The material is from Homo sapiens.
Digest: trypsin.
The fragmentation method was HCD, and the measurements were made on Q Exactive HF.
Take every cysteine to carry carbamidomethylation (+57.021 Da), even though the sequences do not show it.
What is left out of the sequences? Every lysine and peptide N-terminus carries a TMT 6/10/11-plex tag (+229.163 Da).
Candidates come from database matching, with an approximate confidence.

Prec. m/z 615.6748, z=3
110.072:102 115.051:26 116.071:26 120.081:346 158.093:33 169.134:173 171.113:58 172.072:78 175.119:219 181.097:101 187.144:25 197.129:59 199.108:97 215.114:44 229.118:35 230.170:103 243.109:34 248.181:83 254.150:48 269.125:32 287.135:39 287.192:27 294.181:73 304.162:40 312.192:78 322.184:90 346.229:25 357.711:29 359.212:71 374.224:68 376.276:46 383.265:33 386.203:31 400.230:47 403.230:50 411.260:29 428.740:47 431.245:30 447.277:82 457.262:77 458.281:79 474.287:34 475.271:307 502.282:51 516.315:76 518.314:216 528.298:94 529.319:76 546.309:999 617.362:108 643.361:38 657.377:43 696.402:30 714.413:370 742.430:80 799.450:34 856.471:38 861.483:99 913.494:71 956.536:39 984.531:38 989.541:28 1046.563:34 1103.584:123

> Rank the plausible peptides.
{"GSTAPVGGGAFPTIVER": "99%"}

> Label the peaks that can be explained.
546.31: b4+
714.41: y6+
120.08: F immonium
475.27: b3+
175.12: y1+
518.31: a4+
169.13: PV-CO internal
1103.58: y11+
617.36: y5+
230.17: whole tag
181.10: PT-H2O internal
861.48: y7+
199.11: PT internal
528.30: b4-H2O+
447.28: a3+
742.43: b6+
172.07: GGG internal
312.19: PTI internal
457.26: b3-H2O+
516.32: y4+
294.18: PTI-H2O internal
913.49: b9+
374.22: b2+
197.13: PV internal
171.11: PT-CO internal
403.23: y3+
254.15: PVG internal
304.16: y2+
287.14: y2-NH3+
956.54: a10+
643.36: b5+
984.53: b10+
856.47: b8+
229.12: VE internal
243.11: GGGA internal
799.45: b7+
1046.56: y10+
158.09: y1-NH3+
386.20: y3-NH3+
431.25: y7++
696.40: y6-H2O+
357.71: y6++
411.26: PTIV internal
989.54: y9+
287.19: b1+
115.05: GG internal
346.23: a2+

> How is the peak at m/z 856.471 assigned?
You are looking at b8+ at m/z 856.471, which corresponds to the first 8 residues (GSTAPVGG), charge 1+.

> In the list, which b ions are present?
b1, b2, b3, b4, b5, b6, b7, b8, b9 and b10.

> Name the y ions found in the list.
y1, y2, y3, y4, y5, y6, y7, y9, y10 and y11.